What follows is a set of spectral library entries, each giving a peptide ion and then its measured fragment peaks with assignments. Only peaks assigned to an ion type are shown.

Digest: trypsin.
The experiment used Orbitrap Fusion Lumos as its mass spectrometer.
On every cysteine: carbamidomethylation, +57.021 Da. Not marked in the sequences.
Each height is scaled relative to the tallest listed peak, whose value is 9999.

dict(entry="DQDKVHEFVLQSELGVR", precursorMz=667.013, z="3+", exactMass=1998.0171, mzs=[101.07,102.06,110.07,120.08,175.12,189.09,217.08,226.08,227.07,242.15,244.09,267.11,331.21,359.12,418.18,444.29,491.72,513.25,568.27,573.34,586.28,642.35,660.37,695.35,723.34,770.41,771.40,788.42,824.39,852.38,901.51,971.46,999.45,1070.52,1081.50,1098.52,1147.64,1211.60,1276.68,1413.75,1755.94], intensities=[434,483,801,1802,1351,390,784,410,683,677,1794,452,1681,565,521,2898,525,573,697,2062,805,511,9999,1039,2854,2320,2834,9608,1827,7206,9916,3830,6625,3095,633,4350,1843,1294,806,566,920], label=["Imm-Q","Imm-E","Imm-H","Imm-F","y(1)","SE-CO internal","SE internal","b(2)-H2O","b(2)-NH3","LQ internal","b(2)","HE internal","y(3)","b(3)","b(7)-NH3++","y(4)","b(8)-NH3++","VHEF internal","b(5)-H2O","y(5)","b(5)","y(6)-H2O","y(6)","a(6)","b(6)","y(7)-H2O","y(7)-NH3","y(7)","a(7)","b(7)","y(8)","a(8)","b(8)","a(9)","b(9)-NH3","b(9)","y(10)","b(10)","y(11)","y(12)","y(15)"])
Est. probability: 99%

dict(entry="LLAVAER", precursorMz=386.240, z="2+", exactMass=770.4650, mzs=[102.05,112.09,143.12,157.13,158.09,171.11,173.09,175.12,185.13,199.18,201.09,227.17,242.15,287.13,298.21,304.16,358.17,371.19,375.20,457.24,474.27,528.28,545.30,658.39], intensities=[162,165,551,360,376,476,349,2605,307,4890,669,1510,402,415,283,184,1101,120,1438,172,2231,274,9999,2273], label=["Imm-E","Imm-R-NH3","AV-CO internal","LA-CO internal","y(1)-NH3","AV internal","AE-CO internal","y(1)","LA internal","a(2)","AE internal","b(2)","AVA internal","y(2)-NH3","b(3)","y(2)","y(3)-NH3","AVAE internal","y(3)","y(4)-NH3","y(4)","y(5)-NH3","y(5)","y(6)"])
Est. probability: 99%

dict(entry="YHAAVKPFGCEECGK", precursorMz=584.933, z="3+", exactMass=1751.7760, mzs=[110.07,129.10,130.09,136.08,147.11,204.13,209.10,217.13,228.17,242.15,245.13,273.13,280.14,301.13,364.16,372.17,379.21,443.20,493.21,622.25,691.32,720.26,782.28,795.36,839.30,986.37,1083.42,1211.52,1452.66,1589.71], intensities=[3264,7006,575,1267,881,967,772,637,969,353,395,2261,474,7802,1097,1467,548,801,621,382,616,373,783,328,3391,2174,9999,3103,5258,7372], label=["Imm-H","y(1)-H2O","y(1)-NH3","Imm-Y","y(1)","y(2)","HA internal","PF-CO internal","VK internal","AAV internal","PF internal","a(2)","HAA internal","b(2)","y(3)","b(3)","HAAV internal","b(4)","y(4)","y(5)","y(12)++","PFGCEE internal","y(6)","y(14)++","y(7)","y(8)","y(9)","y(10)","y(13)","y(14)"])
Est. probability: 99%

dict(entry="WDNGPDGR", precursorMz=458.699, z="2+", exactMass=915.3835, mzs=[158.09,159.09,175.12,215.11,232.14,302.11,444.22,501.24,598.26,615.28,713.28,730.31], intensities=[2211,9999,9178,3155,7653,1530,1934,4407,2200,7823,1517,7705], label=["y(1)-NH3","Imm-W","y(1)","y(2)-NH3","y(2)","b(2)","y(4)","y(5)","y(6)-NH3","y(6)","y(7)-NH3","y(7)"])
Est. probability: 99%